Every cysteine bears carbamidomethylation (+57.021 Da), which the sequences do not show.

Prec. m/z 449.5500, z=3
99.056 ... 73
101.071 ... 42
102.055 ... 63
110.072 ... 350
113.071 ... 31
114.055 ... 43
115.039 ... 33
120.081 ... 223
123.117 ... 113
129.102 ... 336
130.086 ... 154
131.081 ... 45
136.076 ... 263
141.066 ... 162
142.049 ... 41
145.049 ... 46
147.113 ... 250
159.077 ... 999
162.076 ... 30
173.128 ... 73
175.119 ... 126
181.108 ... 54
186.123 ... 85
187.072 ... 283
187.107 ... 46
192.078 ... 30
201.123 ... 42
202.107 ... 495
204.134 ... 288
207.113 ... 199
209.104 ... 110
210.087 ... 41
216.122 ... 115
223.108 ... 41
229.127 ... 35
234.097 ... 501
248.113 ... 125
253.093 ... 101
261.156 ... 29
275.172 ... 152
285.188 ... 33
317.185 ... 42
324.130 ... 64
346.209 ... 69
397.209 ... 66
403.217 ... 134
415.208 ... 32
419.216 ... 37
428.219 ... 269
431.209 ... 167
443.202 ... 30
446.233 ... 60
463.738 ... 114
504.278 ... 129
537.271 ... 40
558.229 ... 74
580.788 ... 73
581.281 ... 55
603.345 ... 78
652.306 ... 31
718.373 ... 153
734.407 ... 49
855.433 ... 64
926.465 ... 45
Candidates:
#1 DASFAHDVGTAAGK | confident
PTMs: none | Precursor error: +1.4 ppm | Explained intensity: 56% | Bonds covered: 11 of 13 | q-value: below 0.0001 | Protein match: V-type proton ATPase 116 kDa subunit a 3 (vha-6, G5EGP4) | Organism: Caenorhabditis elegans | Precursor neutral mass: 1345.628 Da
Peak labels: 110.072 imm(H); 120.081 imm(F); 129.102 y_1-H2O; 130.086 y_1-NH3; 147.113 y_1; 159.077 a_2; 181.108 internal AH-CO; 186.123 y_2-H2O; 187.072 b_2; 187.107 y_2-NH3; 204.134 y_2; 209.104 internal AH; 253.093 internal HD; 275.172 y_3; 324.130 internal AHD; 346.209 y_4; 419.216 y_9-H2O 2+; 428.219 y_9 2+; 443.202 internal SFAH; 463.738 y_10 2+; 504.278 y_6; 537.271 y_11 2+; 580.788 y_12 2+; 603.345 y_7; 718.373 y_8; 855.433 y_9; 926.465 y_10

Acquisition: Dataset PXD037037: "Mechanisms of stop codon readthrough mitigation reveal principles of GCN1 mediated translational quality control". Species listed for the study: Caenorhabditis elegans and Homo sapiens. Protease for the digest: trypsin. Tandem mass spectra were obtained on Q Exactive HF by means of HCD fragmentation.